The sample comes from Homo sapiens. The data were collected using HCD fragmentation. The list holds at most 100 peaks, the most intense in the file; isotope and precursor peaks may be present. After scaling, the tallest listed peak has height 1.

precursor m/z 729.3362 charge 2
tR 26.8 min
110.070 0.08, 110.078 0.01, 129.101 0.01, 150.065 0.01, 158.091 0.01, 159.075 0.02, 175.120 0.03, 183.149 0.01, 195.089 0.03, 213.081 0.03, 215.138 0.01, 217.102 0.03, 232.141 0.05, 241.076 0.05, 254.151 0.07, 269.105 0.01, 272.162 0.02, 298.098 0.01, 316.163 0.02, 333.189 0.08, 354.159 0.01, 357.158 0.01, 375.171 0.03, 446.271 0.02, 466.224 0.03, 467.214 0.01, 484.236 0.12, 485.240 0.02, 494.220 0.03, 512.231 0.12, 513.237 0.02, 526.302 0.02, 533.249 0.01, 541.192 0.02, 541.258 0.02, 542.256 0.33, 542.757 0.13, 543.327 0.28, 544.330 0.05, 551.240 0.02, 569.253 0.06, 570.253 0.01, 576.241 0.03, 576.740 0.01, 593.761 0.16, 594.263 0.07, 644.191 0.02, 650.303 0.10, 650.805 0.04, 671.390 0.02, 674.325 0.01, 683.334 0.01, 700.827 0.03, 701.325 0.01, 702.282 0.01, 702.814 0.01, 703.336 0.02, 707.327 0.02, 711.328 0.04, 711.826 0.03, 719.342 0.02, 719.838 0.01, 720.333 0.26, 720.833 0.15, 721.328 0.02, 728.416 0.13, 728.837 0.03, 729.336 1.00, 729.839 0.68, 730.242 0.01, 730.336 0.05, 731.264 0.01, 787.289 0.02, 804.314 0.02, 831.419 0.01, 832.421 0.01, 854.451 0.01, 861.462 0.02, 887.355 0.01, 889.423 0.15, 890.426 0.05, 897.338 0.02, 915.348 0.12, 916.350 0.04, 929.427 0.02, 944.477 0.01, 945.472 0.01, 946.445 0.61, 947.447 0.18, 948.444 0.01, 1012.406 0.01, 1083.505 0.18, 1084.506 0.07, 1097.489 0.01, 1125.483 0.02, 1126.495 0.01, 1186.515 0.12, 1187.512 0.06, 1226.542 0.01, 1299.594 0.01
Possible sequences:
* TLC[+57.0215]HGC[+57.0215]GQ[+0.9840]PITGR (0.99)
Modified residues: carbamidomethylation on C3, carbamidomethylation on C6 and deamidation on Q8
Mass error: +1.9 ppm
Share of listed intensity explained: 79%
Source protein: Leupaxin (LPXN, O60711)
Protein positions: 327-339
Protein's organism: Homo sapiens
Observed mass: 1456.658 Da
Residues whose order the peaks leave open: T1-L2, C6-Q8
Peak labels: 175.12 = y1+ | 232.14 = y2+ | 333.19 = y3+ | 446.27 = y4+ | 543.33 = y5+ | 889.42 = y8+ | 946.45 = y9+ | 1083.51 = y10+ | 542.26 = y10++ | 215.14 = b2+ | 375.17 = b3+ | 512.23 = b4+ | 569.25 = b5+ | 915.35 = b8+ | 1012.41 = b9+ | 1125.48 = b10+ | 1226.54 = b11+ | 158.09 = y1-NH3+ | 316.16 = y3-NH3+ | 526.30 = y5-NH3+ | 929.43 = y9-NH3+ | 533.25 = y10-H2O++ | 357.16 = b3-H2O+ | 494.22 = b4-H2O+ | 551.24 = b5-H2O+ | 897.34 = b8-H2O+ | 484.24 = a4+ | 541.26 = a5+ | 887.36 = a8+ | 1097.49 = a10+ | 720.33 = parent-H2O++ | 729.34 = parent++ | 195.09 = internal HG | 254.15 = internal ITG-H2O | 272.16 = internal ITG | 298.10 = internal C[+57.0215]H | 110.07 = H immonium | 485.24 = a4+ isotope | 513.24 = b4+ isotope | 542.76 = y10++ isotope | 544.33 = y5+ isotope | 570.25 = b5+ isotope | 720.83 = parent-H2O++ isotope | 721.33 = parent-H2O++ 2nd isotope | 729.84 = parent++ isotope | 730.34 = parent++ 2nd isotope | 890.43 = y8+ isotope | 916.35 = b8+ isotope | 947.45 = y9+ isotope | 948.44 = y9+ 2nd isotope | 1084.51 = y10+ isotope | 1126.50 = b10+ isotope